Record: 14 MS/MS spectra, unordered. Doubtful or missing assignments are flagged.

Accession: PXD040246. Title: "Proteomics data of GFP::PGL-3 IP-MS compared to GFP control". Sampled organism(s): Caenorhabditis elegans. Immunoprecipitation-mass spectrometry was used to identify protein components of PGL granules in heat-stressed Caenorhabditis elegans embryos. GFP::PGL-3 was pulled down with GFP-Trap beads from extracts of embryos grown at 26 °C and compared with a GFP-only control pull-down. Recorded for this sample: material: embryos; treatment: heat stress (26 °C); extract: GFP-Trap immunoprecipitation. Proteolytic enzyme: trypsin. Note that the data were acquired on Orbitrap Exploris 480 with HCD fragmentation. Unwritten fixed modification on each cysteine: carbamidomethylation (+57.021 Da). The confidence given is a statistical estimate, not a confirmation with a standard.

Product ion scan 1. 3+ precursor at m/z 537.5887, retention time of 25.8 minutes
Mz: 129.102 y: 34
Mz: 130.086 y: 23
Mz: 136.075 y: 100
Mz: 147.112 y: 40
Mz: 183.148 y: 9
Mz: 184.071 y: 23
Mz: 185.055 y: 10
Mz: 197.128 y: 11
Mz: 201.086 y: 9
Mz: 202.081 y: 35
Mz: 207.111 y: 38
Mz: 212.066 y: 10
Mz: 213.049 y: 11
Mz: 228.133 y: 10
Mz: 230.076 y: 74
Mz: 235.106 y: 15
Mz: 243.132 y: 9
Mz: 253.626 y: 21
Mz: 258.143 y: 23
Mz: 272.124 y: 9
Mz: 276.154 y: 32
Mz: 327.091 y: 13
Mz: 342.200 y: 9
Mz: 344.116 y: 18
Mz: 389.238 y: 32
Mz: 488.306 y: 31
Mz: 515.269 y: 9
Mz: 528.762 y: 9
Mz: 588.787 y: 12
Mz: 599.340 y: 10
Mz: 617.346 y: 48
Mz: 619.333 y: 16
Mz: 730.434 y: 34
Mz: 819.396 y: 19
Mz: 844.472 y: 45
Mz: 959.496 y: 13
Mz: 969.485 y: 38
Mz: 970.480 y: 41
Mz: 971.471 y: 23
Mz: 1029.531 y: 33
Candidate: YAAEM[+15.9949]PIDENWKK - 0.90
Chemical formula: C72H107N17O23S
Calculated mass: 1609.7446 Da
Order taken from the database: Y1-A2, A3-E4, P6-I7, D8-K12
Assignments: {"y1-H2O": 129.102, "y1-NH3": 130.086, "Y immonium": 136.075, "y1": 147.112, "a2": 207.111, "b2": 235.106, "int AAE": 272.124, "y8²⁺": 515.269, "y9²⁺": 588.787, "y6": 819.396, "y8": 1029.531}

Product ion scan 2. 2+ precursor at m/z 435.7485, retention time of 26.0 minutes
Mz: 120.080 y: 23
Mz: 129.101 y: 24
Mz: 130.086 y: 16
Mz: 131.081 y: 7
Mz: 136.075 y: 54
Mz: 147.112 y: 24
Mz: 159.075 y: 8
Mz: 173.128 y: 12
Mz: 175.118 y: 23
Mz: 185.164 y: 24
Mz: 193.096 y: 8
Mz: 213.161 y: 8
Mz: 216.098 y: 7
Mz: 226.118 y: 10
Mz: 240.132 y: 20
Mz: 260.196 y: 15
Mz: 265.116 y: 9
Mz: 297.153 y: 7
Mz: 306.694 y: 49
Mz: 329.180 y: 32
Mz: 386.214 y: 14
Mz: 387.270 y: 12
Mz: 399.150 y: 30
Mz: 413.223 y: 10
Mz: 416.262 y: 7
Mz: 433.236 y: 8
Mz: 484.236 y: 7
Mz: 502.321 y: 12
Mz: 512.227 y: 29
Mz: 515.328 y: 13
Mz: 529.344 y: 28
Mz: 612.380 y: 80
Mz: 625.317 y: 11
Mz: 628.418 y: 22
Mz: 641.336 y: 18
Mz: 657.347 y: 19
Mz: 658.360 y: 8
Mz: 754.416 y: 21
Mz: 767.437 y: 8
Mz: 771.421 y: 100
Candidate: PGDVELIK - 0.45; alternatively [-17.0265]-QKEELLK - 0.15
More than one sequence is compatible with the scan.
Assignments (top candidate): {"y1-H2O": 129.101, "y1-NH3": 130.086, "y1": 147.112, "y2": 260.196, "y4": 502.321}

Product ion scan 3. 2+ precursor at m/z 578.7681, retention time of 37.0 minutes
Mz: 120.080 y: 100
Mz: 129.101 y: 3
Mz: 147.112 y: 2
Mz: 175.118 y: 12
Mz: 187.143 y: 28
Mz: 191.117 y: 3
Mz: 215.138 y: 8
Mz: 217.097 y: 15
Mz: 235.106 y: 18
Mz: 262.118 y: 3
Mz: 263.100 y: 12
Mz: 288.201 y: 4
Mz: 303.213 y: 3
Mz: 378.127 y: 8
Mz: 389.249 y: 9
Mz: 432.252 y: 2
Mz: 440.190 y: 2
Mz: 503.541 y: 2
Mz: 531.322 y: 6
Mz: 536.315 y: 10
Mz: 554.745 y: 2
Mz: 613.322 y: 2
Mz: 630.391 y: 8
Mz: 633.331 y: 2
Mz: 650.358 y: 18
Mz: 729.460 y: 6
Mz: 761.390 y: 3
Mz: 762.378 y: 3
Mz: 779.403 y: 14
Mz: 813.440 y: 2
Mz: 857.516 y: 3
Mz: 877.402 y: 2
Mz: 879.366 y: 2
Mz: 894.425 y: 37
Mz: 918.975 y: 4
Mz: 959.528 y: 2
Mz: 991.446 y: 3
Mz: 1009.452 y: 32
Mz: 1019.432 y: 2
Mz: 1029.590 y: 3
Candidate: FDDENFTLR - 0.99
Chemical formula: C51H73N13O18
Calculated mass: 1155.5197 Da
Order taken from the database: none
Assignments: {"F immonium": 120.080, "y1": 175.118, "int TL-CO": 187.143, "int TL": 215.138, "a2": 235.106, "int NF": 262.118, "b2": 263.100, "y2": 288.201, "b3": 378.127, "y3": 389.249, "y4": 536.315, "y5-NH3": 633.331, "y5": 650.358, "y6-H2O": 761.390, "y6-NH3": 762.378, "y6": 779.403, "y7-NH3": 877.402, "y7": 894.425, "y8-H2O": 991.446, "y8": 1009.452}

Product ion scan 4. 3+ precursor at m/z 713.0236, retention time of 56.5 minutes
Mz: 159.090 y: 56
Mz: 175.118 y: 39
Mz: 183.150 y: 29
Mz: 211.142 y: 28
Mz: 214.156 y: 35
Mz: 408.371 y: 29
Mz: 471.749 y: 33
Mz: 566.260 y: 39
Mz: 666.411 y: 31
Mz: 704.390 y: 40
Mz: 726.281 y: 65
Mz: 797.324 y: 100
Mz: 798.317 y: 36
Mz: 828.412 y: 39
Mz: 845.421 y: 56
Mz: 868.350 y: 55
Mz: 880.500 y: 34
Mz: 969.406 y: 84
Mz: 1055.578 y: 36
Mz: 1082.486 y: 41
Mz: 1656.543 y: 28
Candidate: QIFTHFAPILTAACFEDR - 0.99
Chemical formula: C98H145N25O27S
Calculated mass: 2136.0462 Da
Order taken from the database: Q1-A7, F15-D17
Assignments: {"y1": 175.118, "int PI-CO": 183.150, "int PI": 211.142, "a2": 214.156, "b8²⁺": 471.749, "y4": 566.260, "y5": 726.281, "y6": 797.324, "b7-NH3": 828.412, "b7": 845.421, "y7": 868.350, "y8": 969.406, "b9": 1055.578, "y9": 1082.486}

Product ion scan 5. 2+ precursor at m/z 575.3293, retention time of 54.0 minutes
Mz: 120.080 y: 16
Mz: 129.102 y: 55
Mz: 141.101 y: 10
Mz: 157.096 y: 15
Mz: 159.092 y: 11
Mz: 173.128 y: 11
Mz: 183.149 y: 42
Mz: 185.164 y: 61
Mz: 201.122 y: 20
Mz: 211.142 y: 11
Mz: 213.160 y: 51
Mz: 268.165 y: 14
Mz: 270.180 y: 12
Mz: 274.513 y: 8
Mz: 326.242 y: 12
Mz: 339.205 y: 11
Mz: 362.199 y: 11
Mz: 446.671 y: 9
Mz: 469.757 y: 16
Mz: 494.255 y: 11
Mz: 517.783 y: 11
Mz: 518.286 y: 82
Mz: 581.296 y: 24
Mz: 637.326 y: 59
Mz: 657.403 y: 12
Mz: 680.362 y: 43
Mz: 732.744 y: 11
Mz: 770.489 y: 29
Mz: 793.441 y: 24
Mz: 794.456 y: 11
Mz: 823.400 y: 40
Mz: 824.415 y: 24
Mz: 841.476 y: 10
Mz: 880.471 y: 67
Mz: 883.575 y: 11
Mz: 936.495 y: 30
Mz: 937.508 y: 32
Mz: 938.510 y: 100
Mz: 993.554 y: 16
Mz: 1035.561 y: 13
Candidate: GVISLVSAFEK - 0.99
Chemical formula: C53H88N12O16
Calculated mass: 1148.6441 Da
Order taken from the database: G1-V2, A8-K11
Assignments: {"F immonium": 120.080, "a2": 129.102, "b2": 157.096, "b3": 270.180, "b4-H2O": 339.205, "y4": 494.255, "y5": 581.296, "y6": 680.362, "y7": 793.441, "y8": 880.471, "y9": 993.554}

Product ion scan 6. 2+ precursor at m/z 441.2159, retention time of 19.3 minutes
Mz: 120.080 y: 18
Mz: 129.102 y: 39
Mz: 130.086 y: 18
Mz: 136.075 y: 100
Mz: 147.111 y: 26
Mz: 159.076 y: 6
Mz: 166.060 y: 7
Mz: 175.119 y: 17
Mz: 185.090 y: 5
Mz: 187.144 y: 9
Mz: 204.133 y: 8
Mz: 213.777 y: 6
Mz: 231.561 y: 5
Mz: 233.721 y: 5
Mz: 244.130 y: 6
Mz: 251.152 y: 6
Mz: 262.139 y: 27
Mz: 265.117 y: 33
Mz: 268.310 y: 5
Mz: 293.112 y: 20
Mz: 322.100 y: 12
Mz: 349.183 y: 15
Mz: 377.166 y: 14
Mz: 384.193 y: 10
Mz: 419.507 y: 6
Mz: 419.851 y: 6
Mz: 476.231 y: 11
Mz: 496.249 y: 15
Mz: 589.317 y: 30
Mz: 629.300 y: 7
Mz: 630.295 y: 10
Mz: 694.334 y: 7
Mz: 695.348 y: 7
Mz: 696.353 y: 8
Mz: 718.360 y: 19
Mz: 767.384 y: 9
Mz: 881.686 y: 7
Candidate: YEIVDDK - 0.99
Chemical formula: C39H60N8O15
Calculated mass: 880.4178 Da
Order taken from the database: none
Assignments: {"y1-H2O": 129.102, "y1-NH3": 130.086, "Y immonium": 136.075, "y1": 147.111, "y2-H2O": 244.130, "y2": 262.139, "a2": 265.117, "b2": 293.112, "y3": 377.166, "y4": 476.231, "y5": 589.317, "y6": 718.360}

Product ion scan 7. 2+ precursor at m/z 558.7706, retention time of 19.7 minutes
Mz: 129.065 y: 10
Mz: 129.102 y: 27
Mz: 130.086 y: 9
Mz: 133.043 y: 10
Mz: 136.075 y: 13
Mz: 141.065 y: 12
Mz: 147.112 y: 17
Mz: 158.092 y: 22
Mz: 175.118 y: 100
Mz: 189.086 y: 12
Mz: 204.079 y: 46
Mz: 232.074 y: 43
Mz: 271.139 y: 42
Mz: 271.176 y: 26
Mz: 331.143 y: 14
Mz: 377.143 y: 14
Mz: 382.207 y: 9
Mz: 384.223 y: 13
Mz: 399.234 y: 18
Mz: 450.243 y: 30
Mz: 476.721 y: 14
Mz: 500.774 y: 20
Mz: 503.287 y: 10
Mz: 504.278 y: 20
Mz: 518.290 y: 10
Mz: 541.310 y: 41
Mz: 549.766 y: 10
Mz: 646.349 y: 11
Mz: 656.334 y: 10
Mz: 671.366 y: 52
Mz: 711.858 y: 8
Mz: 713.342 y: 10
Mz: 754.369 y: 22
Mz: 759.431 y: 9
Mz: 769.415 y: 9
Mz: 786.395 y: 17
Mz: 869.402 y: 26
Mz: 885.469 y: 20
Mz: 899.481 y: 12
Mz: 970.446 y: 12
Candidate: CAVDPALQDK - 0.99
Chemical formula: C46H77N13O17S
Calculated mass: 1115.5281 Da
Order taken from the database: C1-A2, P5-A6, L7-D9
Assignments: {"y1-H2O": 129.102, "y1-NH3": 130.086, "a1": 133.043, "y1": 147.112, "a2": 204.079, "b2": 232.074, "b3": 331.143, "y4": 503.287, "p-H2O²⁺": 549.766, "y6": 671.366, "y7": 786.395, "y8": 885.469, "b9": 970.446}

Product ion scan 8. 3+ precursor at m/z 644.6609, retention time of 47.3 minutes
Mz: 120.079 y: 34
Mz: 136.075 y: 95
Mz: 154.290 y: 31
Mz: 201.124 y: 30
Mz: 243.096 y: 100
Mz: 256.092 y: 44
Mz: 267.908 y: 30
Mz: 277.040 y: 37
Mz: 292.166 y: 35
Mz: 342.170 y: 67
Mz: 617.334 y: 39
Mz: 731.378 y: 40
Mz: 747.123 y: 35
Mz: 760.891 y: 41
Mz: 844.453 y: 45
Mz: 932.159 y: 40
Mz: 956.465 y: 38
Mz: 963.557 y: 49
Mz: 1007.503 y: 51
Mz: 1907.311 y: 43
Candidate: [+42.0106]-AEVAPNSTLYINNLNEK - 0.90
Chemical formula: C84H134N22O30
Calculated mass: 1930.9636 Da
Order taken from the database: A1-E2, A4-L9, N13-K17
Assignments: {"Y immonium": 136.075, "b2": 243.096, "b3": 342.170, "y5": 617.334, "y6": 731.378, "y7": 844.453, "y8": 1007.503}

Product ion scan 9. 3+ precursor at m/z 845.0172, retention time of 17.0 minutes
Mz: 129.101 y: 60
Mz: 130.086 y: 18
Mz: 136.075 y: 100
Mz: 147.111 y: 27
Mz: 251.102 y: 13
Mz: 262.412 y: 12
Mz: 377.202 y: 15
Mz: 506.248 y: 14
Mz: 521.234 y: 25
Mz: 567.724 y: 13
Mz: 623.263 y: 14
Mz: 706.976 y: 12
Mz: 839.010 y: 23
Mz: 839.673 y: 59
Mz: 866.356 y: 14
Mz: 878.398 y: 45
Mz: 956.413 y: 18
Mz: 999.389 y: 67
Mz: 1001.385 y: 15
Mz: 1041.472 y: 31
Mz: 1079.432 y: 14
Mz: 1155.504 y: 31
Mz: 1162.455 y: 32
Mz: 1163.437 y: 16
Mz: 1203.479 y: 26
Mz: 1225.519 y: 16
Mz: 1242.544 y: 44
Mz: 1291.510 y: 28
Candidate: KSDYESSSDYESNYDEKETEK - 0.99
Chemical formula: C105H153N25O48
Calculated mass: 2532.0300 Da
Order taken from the database: K1-E5, S6-D9, D15-K17, T19-E20
Assignments: {"y1-H2O": 129.101, "y1-NH3": 130.086, "Y immonium": 136.075, "y1": 147.111, "y3": 377.202, "y4": 506.248, "y8²⁺": 521.234, "b5": 623.263, "p-H2O³⁺": 839.010, "b8-H2O": 866.356, "y7": 878.398, "b9": 999.389, "y8": 1041.472, "y9": 1155.504, "b10": 1162.455, "y10-NH3": 1225.519, "y10": 1242.544, "b11": 1291.510}

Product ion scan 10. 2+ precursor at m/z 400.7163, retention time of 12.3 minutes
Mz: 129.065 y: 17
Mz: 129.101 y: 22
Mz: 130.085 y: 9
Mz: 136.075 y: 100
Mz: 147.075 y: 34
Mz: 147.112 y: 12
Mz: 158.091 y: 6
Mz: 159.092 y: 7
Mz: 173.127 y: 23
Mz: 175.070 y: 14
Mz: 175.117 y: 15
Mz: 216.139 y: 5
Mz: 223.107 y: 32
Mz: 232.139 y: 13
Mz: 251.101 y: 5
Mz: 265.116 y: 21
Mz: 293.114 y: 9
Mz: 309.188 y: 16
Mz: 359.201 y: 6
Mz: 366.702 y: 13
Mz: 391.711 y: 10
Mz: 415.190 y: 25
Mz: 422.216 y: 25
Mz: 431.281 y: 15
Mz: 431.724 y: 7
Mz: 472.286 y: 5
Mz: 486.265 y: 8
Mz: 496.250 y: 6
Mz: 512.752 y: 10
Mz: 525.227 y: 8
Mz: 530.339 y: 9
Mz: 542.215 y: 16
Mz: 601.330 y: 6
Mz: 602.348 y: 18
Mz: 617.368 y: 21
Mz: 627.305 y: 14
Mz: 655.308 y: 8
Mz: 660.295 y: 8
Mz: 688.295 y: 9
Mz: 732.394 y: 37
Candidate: QAELSPR - 0.90
Chemical formula: C33H57N11O12
Calculated mass: 799.4188 Da
Order taken from the database: Q1-A2, S5-P6
Assignments: {"y1-NH3": 158.091, "y1": 175.117, "y3": 359.201, "p-H2O²⁺": 391.711, "y4": 472.286, "y5": 601.330}

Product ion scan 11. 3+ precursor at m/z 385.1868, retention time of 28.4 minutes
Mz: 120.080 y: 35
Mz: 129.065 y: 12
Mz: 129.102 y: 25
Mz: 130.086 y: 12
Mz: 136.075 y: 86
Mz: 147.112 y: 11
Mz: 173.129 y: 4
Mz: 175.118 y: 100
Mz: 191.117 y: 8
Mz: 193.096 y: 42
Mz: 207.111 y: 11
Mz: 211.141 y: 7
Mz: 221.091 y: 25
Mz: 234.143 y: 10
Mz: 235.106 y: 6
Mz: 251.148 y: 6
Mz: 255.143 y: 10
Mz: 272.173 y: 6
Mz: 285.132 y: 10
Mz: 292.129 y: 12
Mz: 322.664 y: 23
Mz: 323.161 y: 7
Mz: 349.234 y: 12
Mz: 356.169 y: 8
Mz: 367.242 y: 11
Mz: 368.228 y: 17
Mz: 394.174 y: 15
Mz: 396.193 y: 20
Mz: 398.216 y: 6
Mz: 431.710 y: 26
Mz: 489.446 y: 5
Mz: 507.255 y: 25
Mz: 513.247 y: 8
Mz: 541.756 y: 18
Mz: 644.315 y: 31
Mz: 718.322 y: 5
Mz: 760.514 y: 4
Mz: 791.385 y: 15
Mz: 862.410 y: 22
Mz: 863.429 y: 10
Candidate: AGYAFHLCSK - 0.99
Chemical formula: C52H76N14O14S
Calculated mass: 1152.5386 Da
Order taken from the database: none
Assignments: {"F immonium": 120.080, "b2": 129.065, "y1-H2O": 129.102, "y1-NH3": 130.086, "Y immonium": 136.075, "y1": 147.112, "int GY-CO": 193.096, "int YA-CO": 207.111, "int GY": 221.091, "y2": 234.143, "int YA": 235.106, "int HL": 251.148, "int FH": 285.132, "b3": 292.129, "y5²⁺": 322.664, "int AFH": 356.169, "y3": 394.174, "y6²⁺": 396.193, "int FHL": 398.216, "y7²⁺": 431.710, "y4": 507.255, "y8²⁺": 513.247, "y9²⁺": 541.756, "y5": 644.315, "y6": 791.385, "y7": 862.410}

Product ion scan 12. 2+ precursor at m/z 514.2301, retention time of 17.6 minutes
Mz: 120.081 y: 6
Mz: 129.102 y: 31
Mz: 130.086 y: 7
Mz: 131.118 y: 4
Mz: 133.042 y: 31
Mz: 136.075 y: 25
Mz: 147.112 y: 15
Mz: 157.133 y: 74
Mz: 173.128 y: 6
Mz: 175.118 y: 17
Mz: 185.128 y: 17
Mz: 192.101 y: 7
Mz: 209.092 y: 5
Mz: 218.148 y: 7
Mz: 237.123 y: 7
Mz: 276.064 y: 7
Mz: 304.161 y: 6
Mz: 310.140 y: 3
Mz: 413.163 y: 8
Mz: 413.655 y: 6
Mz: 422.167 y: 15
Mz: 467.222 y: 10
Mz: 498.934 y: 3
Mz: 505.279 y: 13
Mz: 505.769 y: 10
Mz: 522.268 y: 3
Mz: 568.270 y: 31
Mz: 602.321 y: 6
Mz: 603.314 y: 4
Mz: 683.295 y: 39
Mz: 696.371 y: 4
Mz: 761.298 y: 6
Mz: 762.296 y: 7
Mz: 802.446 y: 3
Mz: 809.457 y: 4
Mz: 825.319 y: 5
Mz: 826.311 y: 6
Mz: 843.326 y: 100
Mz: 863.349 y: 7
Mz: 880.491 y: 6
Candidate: ALCDTYER - 0.99
Chemical formula: C42H66N12O16S
Calculated mass: 1026.4440 Da
Order taken from the database: A1-L2
Assignments: {"C(cam) immonium": 133.042, "Y immonium": 136.075, "a2": 157.133, "y1": 175.118, "b2": 185.128, "int CD": 276.064, "y2": 304.161, "y6-H2O²⁺": 413.163, "y6-NH3²⁺": 413.655, "y6²⁺": 422.167, "y3": 467.222, "y4": 568.270, "y5": 683.295, "y6-H2O": 825.319, "y6": 843.326}

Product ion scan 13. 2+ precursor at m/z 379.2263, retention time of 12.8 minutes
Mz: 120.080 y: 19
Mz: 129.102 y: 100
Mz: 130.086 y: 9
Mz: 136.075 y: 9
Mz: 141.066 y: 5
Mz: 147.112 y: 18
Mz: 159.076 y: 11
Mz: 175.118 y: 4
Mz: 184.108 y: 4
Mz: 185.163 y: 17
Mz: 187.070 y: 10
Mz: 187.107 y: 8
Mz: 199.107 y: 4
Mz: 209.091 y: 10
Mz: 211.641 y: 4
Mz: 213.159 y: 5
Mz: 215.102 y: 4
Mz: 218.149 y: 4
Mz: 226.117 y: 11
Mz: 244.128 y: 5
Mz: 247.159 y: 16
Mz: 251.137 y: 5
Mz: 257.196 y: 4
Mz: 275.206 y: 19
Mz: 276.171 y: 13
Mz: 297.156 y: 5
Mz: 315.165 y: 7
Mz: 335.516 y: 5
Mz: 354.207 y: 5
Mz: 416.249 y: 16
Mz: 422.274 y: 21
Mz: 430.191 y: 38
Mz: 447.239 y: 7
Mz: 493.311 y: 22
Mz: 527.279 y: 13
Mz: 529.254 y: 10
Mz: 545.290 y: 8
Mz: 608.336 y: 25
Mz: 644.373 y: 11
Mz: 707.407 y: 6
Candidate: IVEPTAK - 0.99
Chemical formula: C34H60N8O11
Calculated mass: 756.4382 Da
Order taken from the database: I1-V2, P4-T5
Assignments: {"y1-H2O": 129.102, "y1-NH3": 130.086, "y1": 147.112, "a2": 185.163, "b2": 213.159, "y2": 218.149, "y4": 416.249, "y5-H2O": 527.279, "y5": 545.290}

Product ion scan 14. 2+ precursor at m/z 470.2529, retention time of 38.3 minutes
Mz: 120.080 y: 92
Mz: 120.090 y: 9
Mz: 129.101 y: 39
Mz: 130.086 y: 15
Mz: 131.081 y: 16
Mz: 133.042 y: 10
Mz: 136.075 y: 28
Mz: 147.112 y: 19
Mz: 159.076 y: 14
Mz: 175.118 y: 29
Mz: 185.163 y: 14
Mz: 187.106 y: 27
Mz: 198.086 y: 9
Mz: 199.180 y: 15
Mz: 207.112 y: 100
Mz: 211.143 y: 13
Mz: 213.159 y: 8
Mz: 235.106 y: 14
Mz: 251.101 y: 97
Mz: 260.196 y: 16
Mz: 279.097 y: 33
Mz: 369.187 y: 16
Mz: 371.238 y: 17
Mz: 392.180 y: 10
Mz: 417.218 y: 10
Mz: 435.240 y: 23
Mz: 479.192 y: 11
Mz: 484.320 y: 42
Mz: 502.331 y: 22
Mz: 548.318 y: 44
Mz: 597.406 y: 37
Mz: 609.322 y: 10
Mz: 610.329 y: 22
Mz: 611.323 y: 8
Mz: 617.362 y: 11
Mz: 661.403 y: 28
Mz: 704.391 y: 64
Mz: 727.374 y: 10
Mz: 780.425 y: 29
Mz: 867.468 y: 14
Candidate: DYILLM[+15.9949]R - 0.98
Chemical formula: C42H70N10O12S
Calculated mass: 938.4895 Da
Order taken from the database: D1-Y2, L5-M6
Assignments: {"Y immonium": 136.075, "y1": 175.118, "a2": 251.101, "b2": 279.097, "y3-CH4SO": 371.238, "b3": 392.180, "y3": 435.240, "y4-CH4SO": 484.320, "y4": 548.318, "y5-CH4SO": 597.406, "y5": 661.403}